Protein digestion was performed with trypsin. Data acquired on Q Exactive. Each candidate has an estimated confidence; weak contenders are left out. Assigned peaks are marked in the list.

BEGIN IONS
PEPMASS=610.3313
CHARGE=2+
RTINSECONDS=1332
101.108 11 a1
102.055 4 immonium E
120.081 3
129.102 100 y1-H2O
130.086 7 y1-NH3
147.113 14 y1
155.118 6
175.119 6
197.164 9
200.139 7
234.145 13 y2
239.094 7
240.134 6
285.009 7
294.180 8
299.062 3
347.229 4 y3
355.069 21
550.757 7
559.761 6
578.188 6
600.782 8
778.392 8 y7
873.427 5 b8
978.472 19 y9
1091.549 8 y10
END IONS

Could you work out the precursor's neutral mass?
By the relation M = (m/z − 1.00728) × 2, M is 1218.648 Da.

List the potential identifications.
KLAESSQEISK
P(correct): 0.99

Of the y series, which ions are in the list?
y1, y2, y3, y7, y9 and y10.